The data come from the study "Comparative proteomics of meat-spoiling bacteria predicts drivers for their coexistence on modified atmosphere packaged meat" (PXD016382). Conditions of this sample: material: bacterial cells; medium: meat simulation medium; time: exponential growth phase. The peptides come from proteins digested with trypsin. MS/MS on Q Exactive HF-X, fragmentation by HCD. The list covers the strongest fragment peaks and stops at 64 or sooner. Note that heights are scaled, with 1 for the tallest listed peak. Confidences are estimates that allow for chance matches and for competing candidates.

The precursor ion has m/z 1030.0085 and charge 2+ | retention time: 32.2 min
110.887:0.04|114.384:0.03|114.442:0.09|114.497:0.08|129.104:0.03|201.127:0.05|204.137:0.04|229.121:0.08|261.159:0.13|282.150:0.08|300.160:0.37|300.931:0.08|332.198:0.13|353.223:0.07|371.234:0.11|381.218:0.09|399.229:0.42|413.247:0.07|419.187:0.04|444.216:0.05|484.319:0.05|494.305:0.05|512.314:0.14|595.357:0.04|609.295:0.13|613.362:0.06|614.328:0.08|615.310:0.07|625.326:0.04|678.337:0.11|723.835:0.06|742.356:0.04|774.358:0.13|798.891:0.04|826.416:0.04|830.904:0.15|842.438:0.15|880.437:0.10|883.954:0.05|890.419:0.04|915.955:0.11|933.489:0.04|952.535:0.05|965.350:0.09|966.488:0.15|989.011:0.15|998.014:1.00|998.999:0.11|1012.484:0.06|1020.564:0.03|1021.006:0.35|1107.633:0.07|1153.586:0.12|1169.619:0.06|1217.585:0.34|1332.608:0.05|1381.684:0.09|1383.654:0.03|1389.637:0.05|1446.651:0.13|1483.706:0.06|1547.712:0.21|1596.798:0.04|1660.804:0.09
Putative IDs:
- EVAVITGGN(+0.98)GGGRPDM(+15.99)AQAGGK [99%]
Mass error: +10.9 ppm
Intensity explained: 79%
Backbone bonds with an ion: 13 of 21
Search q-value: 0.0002
Protein match: Alanine--tRNA ligase (alaS, A0A1D2KAI1)
Precursor neutral mass: 2058.002 Da
Order not fixed by the main ion series: E1-V2, G10-R13, P14-D15, M16-Q18, G21-K22
Assigned peaks:
129.104  y_1-H2O
201.127  a_2
204.137  y_2
229.121  b_2
261.159  y_3
282.150  b_3-H2O
300.160  b_3
332.198  y_4
371.234  a_4
381.218  b_4-H2O
399.229  b_4
484.319  a_5
494.305  b_5-H2O
512.314  b_5
595.357  b_6-H2O
609.295  y_13²⁺
613.362  b_6
625.326  b_14-NH3²⁺
678.337  y_7
723.835  y_16²⁺
742.356  y_17-CH4SO²⁺
774.358  y_17²⁺
826.416  y_9-CH4SO
830.904  y_18²⁺
842.438  b_9
880.437  y_19²⁺
883.954  y_20-CH4SO²⁺
890.419  y_9
915.955  y_20²⁺
998.014  precursor-CH4SO²⁺
1021.006  precursor-H2O²⁺
1153.586  y_13-CH4SO
1169.619  b_13
1217.585  y_13
1332.608  y_14
1381.684  b_15
1389.637  y_15
1446.651  y_16
1483.706  y_17-CH4SO
1547.712  y_17
1596.798  y_18-CH4SO
1660.804  y_18